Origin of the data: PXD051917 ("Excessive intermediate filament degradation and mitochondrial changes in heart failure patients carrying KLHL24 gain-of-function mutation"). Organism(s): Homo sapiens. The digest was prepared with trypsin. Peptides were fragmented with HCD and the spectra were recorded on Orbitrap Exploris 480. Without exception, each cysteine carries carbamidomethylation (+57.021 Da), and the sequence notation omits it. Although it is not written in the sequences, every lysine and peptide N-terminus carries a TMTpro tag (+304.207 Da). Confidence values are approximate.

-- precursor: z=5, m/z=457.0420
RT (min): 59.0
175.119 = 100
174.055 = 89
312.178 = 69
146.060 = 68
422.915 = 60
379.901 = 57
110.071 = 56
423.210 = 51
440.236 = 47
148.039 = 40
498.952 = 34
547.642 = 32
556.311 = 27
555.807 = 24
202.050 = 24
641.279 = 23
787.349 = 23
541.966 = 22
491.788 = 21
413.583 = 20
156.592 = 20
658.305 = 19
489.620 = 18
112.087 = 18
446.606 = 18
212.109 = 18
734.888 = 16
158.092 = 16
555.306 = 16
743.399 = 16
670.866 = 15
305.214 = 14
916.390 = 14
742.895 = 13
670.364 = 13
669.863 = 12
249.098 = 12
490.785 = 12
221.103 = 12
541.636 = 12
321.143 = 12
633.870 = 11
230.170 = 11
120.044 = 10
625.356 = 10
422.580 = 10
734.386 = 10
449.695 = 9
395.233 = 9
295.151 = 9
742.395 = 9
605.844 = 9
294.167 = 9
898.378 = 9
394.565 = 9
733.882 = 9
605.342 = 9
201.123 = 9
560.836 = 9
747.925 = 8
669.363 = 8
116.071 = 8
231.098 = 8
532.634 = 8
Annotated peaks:
* 175.119 = y1 +R
* 312.178 = y2 +H
* 156.592 = y2++
* 440.236 = y3 +Q
* 658.305 = y4 +W(diox)
* 787.349 = y5 +E
* 916.390 = y6 +E
* 379.901 = b4+++
* 633.870 = b5++ +E
* 422.915 = b5+++
* 747.925 = b7++ +VE
* 498.952 = b7+++
* 541.966 = b8+++ +E
* 158.092 = y1-NH3
* 294.167 = y2-H2O
* 295.151 = y2-NH3
* 423.210 = y3-NH3
* 212.109 = y3-NH3++
* 641.279 = y4-NH3
* 321.143 = y4-NH3++
* 898.378 = y6-H2O
* 449.695 = y6-H2O++
* 560.836 = b4-NH3++
* 625.356 = b5-NH3++
* 110.071 = Imm-H
* 112.087 = Imm-R-NH3
* 305.214 = cleaved tag
ID: RKEDEVEEW(diox)QHR (fairly high, 90%)
Modifications: dioxidation on W9 | Molecular formula: C85[13C]14H155N25[15N]4O32 | Error: -0.3 ppm | Cleavages seen: 8 of 11 | Protein: Ezrin (EZR, P15311) | Protein positions: 437-448 | Organism: Homo sapiens | Observed mass: 2280.174 Da